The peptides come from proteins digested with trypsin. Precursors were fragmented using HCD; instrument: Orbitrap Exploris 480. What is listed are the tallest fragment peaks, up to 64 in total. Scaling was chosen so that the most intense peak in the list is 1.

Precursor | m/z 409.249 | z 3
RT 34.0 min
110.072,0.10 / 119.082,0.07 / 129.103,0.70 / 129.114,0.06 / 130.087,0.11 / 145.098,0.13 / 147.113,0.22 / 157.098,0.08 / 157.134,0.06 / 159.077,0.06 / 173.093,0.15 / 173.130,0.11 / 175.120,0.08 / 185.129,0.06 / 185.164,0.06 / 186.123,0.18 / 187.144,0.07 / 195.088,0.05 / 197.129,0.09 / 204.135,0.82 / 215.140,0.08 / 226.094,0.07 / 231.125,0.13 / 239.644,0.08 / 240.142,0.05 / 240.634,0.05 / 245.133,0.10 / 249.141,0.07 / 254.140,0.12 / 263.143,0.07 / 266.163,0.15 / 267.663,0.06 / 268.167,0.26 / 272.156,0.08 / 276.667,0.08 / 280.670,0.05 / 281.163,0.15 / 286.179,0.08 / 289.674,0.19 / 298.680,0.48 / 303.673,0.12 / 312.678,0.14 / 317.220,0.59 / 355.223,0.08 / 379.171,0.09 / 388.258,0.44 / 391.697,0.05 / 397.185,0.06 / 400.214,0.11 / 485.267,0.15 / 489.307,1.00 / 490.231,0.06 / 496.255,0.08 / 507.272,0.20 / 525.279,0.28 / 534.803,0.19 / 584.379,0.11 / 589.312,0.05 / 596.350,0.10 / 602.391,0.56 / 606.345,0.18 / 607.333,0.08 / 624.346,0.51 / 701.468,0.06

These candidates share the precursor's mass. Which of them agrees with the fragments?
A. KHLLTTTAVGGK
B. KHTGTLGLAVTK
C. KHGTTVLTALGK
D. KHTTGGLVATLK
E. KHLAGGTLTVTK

Option C: KHGTTVLTALGK.

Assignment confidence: 99%
Ions assigned:
* 147.113 = y(1)
* 204.135 = y(2)
* 317.220 = y(3)
* 388.258 = y(4)
* 489.307 = y(5)
* 602.391 = y(6)
* 266.163 = b(2)
* 525.279 = b(5)
* 263.143 = b(5)++
* 624.346 = b(6)
* 312.678 = b(6)++
* 129.103 = y(1)-H2O
* 130.087 = y(1)-NH3
* 186.123 = y(2)-H2O
* 584.379 = y(6)-H2O
* 507.272 = b(5)-H2O
* 254.140 = b(5)-H2O++
* 606.345 = b(6)-H2O
* 303.673 = b(6)-H2O++
* 596.350 = a(6)
* 145.098 = TA-CO internal
* 157.134 = AL-CO internal
* 159.077 = GT internal
* 173.093 = TA internal
* 185.129 = AL internal
* 187.144 = LT-CO internal
* 195.088 = HG internal
* 197.129 = LT-H2O internal
* 215.140 = LT internal
* 268.167 = LTA-H2O internal
* 286.179 = LTA internal
* 397.185 = HGTT internal
* 110.072 = imm. H